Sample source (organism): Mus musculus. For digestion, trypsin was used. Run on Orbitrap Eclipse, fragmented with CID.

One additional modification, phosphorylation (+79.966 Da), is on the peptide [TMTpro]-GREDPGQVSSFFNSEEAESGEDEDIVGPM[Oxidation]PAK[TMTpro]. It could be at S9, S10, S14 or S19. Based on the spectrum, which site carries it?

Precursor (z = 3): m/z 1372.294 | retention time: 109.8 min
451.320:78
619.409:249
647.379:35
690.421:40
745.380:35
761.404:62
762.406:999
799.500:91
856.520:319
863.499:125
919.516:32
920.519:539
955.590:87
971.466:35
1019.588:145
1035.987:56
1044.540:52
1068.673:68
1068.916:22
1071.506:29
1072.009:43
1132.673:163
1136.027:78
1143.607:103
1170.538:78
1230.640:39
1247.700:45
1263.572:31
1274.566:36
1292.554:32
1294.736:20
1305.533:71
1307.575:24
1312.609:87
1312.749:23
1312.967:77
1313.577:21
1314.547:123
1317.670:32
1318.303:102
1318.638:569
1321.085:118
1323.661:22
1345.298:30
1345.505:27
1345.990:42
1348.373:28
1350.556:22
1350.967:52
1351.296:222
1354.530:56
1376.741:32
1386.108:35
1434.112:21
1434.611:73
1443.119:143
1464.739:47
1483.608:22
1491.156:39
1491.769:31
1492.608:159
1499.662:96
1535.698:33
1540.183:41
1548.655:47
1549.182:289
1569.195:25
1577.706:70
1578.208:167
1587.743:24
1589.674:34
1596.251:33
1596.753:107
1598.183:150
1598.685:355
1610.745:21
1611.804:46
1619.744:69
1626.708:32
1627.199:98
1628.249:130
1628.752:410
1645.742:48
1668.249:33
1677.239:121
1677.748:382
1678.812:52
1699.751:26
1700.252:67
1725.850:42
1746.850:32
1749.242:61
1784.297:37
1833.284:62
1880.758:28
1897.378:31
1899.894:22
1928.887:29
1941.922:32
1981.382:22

The fragment evidence, b15++ at 971.466, b16++ at 1035.987 and b18++ at 1136.027, agrees with S19 but not with S14. Modification at S19 explains b16++ at 1035.987, b18++ at 1136.027 and b11 at 1464.739; modification at S10 does not. S19 accounts for b16++ at 1035.987, b18++ at 1136.027 and b11 at 1464.739, which S9 cannot do. Modified at S19: [TMTpro]-GREDPGQVSSFFNSEEAES[Phospho]GEDEDIVGPM[Oxidation]PAK[TMTpro].

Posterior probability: 99%
Assigned peaks:
ion	m/z
b4	762.406
y6	920.519
y28-H3PO4++ iso1	1628.752
y28++ iso1	1677.748
b26++ iso1	1598.685
y6-CH4SO	856.520
b26-H3PO4++	1549.182
y3	619.409
precursor-CH4SO+++ iso1	1351.296
b27-H3PO4++ iso1	1578.208
y8	1132.673
b26++	1598.183
y7	1019.588
y23++	1443.119
y28-H3PO4++	1628.249
y5	863.499
y28++	1677.239
b22-H3PO4++	1321.085
b8	1143.607
b27++ iso1	1627.199
b25-H3PO4++	1499.662
y5-CH4SO	799.500
y7-CH4SO	955.590
y1	451.320
b19-H3PO4++	1170.538
b18++	1136.027
b27-H3PO4++	1577.706
y8-CH4SO	1068.673
b29-H3PO4++ iso1	1700.252
b16++	1035.987
precursor-CH4SO+++	1350.967
b7	1044.540
b11	1464.739
b25++	1548.655
b12	1611.804
y9	1247.700
b17++ iso1	1072.009
b13	1725.850
b9	1230.640
b3	647.379
b4-NH3	745.380
b15++	971.466
b26-NH3++	1589.674
y28-H2O++	1668.249
b15	1941.922
y10	1376.741
b10	1317.670
b27++	1626.708
y14-H3PO4	1746.850
y11	1491.769
b21-H3PO4++	1263.572
b17++	1071.506
b29-H3PO4++	1699.751
y10-CH4SO	1312.749
y23-H2O++	1434.112